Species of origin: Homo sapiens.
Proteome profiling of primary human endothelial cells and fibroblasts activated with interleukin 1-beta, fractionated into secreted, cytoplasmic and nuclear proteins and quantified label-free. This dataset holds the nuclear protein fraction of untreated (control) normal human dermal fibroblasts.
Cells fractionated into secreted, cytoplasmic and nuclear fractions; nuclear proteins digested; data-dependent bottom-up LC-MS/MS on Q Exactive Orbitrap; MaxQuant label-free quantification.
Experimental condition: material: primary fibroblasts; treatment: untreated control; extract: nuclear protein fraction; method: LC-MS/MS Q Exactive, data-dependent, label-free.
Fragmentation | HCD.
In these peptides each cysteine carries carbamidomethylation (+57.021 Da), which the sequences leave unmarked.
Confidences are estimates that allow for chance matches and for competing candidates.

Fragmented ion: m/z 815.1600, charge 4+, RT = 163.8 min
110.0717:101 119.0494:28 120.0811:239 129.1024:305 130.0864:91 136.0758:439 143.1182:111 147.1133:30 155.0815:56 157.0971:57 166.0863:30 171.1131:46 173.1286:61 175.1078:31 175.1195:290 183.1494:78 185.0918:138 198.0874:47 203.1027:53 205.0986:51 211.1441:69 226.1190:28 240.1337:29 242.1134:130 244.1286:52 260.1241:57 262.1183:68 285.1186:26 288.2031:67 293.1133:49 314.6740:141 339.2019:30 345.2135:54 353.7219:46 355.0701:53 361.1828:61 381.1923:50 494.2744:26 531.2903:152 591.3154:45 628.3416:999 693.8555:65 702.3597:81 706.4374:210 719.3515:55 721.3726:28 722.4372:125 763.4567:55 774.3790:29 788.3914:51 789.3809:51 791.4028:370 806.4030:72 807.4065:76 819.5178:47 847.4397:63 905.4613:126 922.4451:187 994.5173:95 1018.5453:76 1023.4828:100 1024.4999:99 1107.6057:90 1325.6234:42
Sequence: KCDIDIRKDLYANNVLSGGTTMYPGIADR picked at isotope +1
How sure: high
Not ruled out: n/a
Modifications: only the fixed ones | Molecular formula: C139H226N40O46S2 | Cleavages seen: 8 of 28 | Observed mass: 3256.611 Da (M+1 peak) | Order not shown by the fragments: K1-L16, S17-T20, G25-I26, A27-D28
Ions assigned:
110.0717 101 n/a
119.0494 28 n/a
120.0811 239 n/a
129.1024 305 n/a
130.0864 91 n/a
136.0758 439 Y immonium
143.1182 111 internal GI-CO
147.1133 30 n/a
155.0815 56 internal PG
157.0971 57 n/a
166.0863 30 n/a
171.1131 46 internal GI
173.1286 61 n/a
175.1078 31 internal TT-CO
175.1195 290 y1
183.1494 78 n/a
185.0918 138 internal TT-H2O
198.0874 47 n/a
203.1027 53 internal TT
205.0986 51 n/a
211.1441 69 n/a
226.1190 28 n/a
240.1337 29 n/a
242.1134 130 internal GTT-H2O
244.1286 52 internal KD
260.1241 57 internal GTT
262.1183 68 n/a
285.1186 26 n/a
288.2031 67 n/a
293.1133 49 n/a
314.6740 141 y6^2
339.2019 30 internal PGIA
345.2135 54 n/a
353.7219 46 n/a
355.0701 53 n/a
361.1828 61 y3
381.1923 50 n/a
494.2744 26 n/a
531.2903 152 y5
591.3154 45 n/a
628.3416 999 y6
693.8555 65 n/a
702.3597 81 b11-NH3^2
706.4374 210 n/a
719.3515 55 n/a
721.3726 28 n/a
722.4372 125 n/a
763.4567 55 n/a
774.3790 29 y7-NH3
788.3914 51 n/a
789.3809 51 n/a
791.4028 370 y7
806.4030 72 n/a
807.4065 76 n/a
819.5178 47 n/a
847.4397 63 n/a
905.4613 126 n/a
922.4451 187 y8
994.5173 95 n/a
1018.5453 76 n/a
1023.4828 100 y9
1024.4999 99 n/a
1107.6057 90 n/a
1325.6234 42 y13